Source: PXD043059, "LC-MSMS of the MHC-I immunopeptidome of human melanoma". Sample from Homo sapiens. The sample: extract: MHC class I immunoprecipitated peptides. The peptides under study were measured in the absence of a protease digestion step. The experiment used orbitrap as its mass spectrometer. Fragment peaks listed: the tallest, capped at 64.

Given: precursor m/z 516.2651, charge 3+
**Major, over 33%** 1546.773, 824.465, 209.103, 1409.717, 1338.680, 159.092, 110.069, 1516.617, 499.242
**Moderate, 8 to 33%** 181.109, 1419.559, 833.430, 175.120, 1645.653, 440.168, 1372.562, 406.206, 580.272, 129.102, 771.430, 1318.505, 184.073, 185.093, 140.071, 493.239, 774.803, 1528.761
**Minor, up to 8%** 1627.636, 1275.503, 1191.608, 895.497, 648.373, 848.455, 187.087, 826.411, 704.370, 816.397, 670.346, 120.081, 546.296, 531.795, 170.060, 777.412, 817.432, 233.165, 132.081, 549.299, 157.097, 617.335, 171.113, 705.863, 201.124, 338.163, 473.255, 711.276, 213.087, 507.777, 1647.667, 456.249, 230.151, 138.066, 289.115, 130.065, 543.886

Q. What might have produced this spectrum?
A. HAFETKPEFERR (confident, 99%)

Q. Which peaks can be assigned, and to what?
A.
175.120  y1
833.430  y6
531.795  y8^2
1191.608  y9
1338.680  y10
1409.717  y11
209.103  b2
406.206  b7^2
816.397  y6-NH3
338.163  b3-H2O
181.109  a2
1546.773  parent
110.069  immonium H
120.081  immonium F

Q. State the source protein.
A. ALX homeobox protein 1 (ALX1, Q15699), residues 293 to 304.

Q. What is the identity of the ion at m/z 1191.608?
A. The peak at m/z 1191.608 is y9: the last 9 residues (ETKPEFERR), charge 1+.

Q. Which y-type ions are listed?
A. y1, y6, y8, y9, y10 and y11.